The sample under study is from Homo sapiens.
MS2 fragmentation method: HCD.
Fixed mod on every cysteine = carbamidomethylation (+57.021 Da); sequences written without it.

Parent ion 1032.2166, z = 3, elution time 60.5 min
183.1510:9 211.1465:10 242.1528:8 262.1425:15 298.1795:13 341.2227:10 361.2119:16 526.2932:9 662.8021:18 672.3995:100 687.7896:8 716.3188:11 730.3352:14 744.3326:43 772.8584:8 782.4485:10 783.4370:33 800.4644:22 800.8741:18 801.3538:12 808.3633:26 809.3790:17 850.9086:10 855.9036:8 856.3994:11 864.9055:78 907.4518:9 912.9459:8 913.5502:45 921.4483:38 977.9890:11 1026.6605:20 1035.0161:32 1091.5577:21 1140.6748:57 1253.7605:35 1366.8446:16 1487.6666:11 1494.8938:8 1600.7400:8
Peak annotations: y2 +DK (262.1425), y3 +V (361.2119), y6 +PTL (672.3995), y7 +Q (800.4644), y8 +L (913.5502), y10 +NL (1140.6748), y11 +L (1253.7605), y12 +L (1366.8446), y13 +Q (1494.8938), b2 +LP (211.1465), b3 +S (298.1795), b12++ (662.8021), b13 +Y (1487.6666), b13++ (744.3326), b14 +L (1600.7400), b14++ (800.8741), b15++ +Q (864.9055), b16++ +L (921.4483), b17++ +L (977.9890), b18++ +N (1035.0161), b19++ +L (1091.5577), y7-H2O (782.4485), y7-NH3 (783.4370), b15-H2O++ (855.9036), b15-NH3++ (856.3994), a2 (183.1510), int(LQ) (242.1528), int(LLN) (341.2227), int(PTLVD) (526.2932)
Ranking: {"LPSPSFENAHDEYLQLLNLLQPTLVDK": "very strong, 99%"}
Modified residues: none | Monoisotopic mass: 3093.6023 Da | Share of listed intensity explained: 83% | Bonds covered: 14 of 26 | Protein: Interferon-induced helicase C domain-containing protein 1 (IFIH1, Q9BYX4) | Organism: Homo sapiens | Precursor neutral mass: 3093.628 Da | Stretches of unproven order: L1-P2, P4-E12, P22-L24, D26-K27